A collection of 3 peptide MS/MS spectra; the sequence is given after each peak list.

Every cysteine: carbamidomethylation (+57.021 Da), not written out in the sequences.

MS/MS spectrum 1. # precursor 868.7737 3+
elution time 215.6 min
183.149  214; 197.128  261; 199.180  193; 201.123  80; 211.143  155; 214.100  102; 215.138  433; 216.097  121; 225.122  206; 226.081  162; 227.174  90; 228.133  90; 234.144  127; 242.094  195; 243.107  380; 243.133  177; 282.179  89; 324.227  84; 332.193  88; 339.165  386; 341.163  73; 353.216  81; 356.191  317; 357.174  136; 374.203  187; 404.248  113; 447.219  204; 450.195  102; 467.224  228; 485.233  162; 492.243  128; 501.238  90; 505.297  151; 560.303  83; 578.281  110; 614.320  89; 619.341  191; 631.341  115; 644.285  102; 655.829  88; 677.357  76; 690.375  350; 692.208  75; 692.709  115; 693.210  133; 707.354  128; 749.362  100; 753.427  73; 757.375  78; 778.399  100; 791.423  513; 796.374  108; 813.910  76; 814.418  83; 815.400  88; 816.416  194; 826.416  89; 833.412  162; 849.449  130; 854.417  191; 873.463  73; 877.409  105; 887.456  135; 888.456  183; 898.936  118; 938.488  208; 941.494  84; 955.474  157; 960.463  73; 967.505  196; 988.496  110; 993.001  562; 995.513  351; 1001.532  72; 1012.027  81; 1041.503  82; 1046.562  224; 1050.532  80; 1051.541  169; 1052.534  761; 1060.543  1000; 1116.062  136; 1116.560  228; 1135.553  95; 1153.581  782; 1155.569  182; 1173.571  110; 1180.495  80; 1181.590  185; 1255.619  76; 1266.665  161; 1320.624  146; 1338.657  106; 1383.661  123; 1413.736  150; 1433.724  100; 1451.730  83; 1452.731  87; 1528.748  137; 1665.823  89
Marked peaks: int. PI-CO 183.149 | int. II-CO 199.180 | int. LS 201.123 | int. PI 211.143 | a2 215.138 | int. NT 216.097 | b2-H2O 225.122 | int. II 227.174 | int. LN 228.133 | y2 234.144 | int. NQ 243.107 | b2 243.133 | int. PII 324.227 | b3-H2O 339.165 | int. LNQ 356.191 | b3 357.174 | y4 404.248 | b4-H2O 467.224 | b4 485.233 | y5 505.297 | y6 619.341 | b6-H2O 677.357 | y7 690.375 | int. PIIMHD 707.354 | y8 791.423 | y16++ 833.412 | y17++ 898.936 | y9 938.488 | y18++ 955.474 | y10 995.513 | y19++ 1012.027 | b19-H2O++ 1041.503 | y20-H2O++ 1051.541 | y11 1052.534 | y20++ 1060.543 | y21-NH3++ 1116.062 | y21-NH3++ 13C 1116.560 | y12 1153.581 | b10-H2O 1173.571 | y22++ 1181.590 | y13 1266.665 | b11-H2O 1320.624 | b11 1338.657 | y14 1413.736 | b12-H2O 1433.724 | b12 1451.730 | b12 13C 1452.731 | y15 1528.748 | y16 1665.823
Sequence: ELNQPIIMHDFITGGFTANTGLSK [secure]
Error: -2.3 ppm; Bonds covered: 20 of 23; Observed mass: 2603.299 Da

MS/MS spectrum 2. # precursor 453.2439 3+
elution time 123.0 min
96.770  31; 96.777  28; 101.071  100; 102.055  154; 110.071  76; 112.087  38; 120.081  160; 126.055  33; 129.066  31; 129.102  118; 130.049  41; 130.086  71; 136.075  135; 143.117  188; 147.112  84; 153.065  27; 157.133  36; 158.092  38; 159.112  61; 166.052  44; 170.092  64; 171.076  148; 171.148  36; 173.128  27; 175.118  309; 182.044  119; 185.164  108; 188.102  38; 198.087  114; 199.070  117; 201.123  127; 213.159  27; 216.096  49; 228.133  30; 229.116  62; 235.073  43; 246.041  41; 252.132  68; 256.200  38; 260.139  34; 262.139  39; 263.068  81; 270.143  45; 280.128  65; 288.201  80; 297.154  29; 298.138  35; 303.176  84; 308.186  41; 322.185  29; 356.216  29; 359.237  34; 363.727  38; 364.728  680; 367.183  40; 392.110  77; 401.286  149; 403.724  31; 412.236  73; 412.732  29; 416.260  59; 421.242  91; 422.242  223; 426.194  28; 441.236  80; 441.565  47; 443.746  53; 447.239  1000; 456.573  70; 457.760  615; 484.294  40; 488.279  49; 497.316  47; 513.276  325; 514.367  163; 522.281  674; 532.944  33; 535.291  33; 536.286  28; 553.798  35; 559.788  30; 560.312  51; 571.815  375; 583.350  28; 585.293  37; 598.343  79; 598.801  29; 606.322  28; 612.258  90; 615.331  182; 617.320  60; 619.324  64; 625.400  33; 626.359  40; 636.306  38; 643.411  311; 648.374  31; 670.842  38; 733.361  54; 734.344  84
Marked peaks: a1 101.071 | immonium E 102.055 | immonium R-NH3 112.087 | y1-NH3 158.092 | y1 175.118 | a2 188.102 | b2-H2O 198.087 | b2-NH3 199.070 | int. VE-CO 201.123 | b2 216.096 | int. IN 228.133 | int. VE 229.116 | b3-H2O 297.154 | b3-NH3 298.138 | y5++ 308.186 | y6-NH3++ 356.216 | y6++ 364.728 | y7++ 422.242 | b4-H2O 426.194 | parent-H2O+++ 447.239 | y8++ 457.760 | y4-NH3 484.294 | y9-H2O++ 513.276 | y9++ 522.281 | y10++ 571.815 | y5-NH3 598.343 | y11-H2O++ 606.322 | b6-H2O 612.258 | y11++ 615.331
Sequence: QSVEADINGLRR [secure]
Error: -0.8 ppm; Bonds covered: 8 of 11; Observed mass: 1356.710 Da

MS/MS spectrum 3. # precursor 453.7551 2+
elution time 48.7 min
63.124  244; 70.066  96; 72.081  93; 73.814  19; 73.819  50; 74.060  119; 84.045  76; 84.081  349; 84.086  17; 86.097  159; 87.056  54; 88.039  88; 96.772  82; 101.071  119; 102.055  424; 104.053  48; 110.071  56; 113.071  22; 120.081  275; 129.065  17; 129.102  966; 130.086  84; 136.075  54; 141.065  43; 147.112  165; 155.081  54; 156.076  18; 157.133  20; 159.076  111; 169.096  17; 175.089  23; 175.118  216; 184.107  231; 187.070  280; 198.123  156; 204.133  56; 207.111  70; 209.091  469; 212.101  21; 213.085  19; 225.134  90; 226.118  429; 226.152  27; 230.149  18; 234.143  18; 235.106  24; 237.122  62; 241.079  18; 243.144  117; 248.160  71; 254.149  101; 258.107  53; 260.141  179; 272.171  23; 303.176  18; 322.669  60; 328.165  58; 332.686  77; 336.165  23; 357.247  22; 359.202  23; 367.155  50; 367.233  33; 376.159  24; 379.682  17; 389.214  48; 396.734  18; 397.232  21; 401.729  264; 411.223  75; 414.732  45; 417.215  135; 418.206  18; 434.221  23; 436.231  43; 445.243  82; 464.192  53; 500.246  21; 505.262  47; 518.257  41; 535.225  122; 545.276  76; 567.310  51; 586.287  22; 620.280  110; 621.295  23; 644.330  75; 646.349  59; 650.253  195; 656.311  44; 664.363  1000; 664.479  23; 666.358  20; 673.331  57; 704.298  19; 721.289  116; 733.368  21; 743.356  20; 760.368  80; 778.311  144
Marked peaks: immonium P 70.066 | immonium V 72.081 | immonium T 74.060 | immonium K-NH3 84.081 | a1 87.056 | y1-H2O 129.102 | y1-NH3 130.086 | immonium Y 136.075 | y1 147.112 | b2-H2O 225.134 | b2-NH3 226.118 | y2-H2O 230.149 | b2 243.144 | y2 248.160 | int. PGV 254.149 | y6++ 332.686 | y7++ 396.734 | y3 411.223 | parent-NH3++ 445.243 | int. PGVYT 518.257 | y5 567.310 | y6-H2O 646.349 | y6 664.363
Sequence: NKPGVYTK [probable]
Error: -1.6 ppm; Bonds covered: 6 of 7; Observed mass: 905.496 Da

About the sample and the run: Sample conditions: organism: Synechococcus; treatment: cyanophage infection. The protease used was trypsin. How were the spectra acquired? On Q Exactive, using HCD.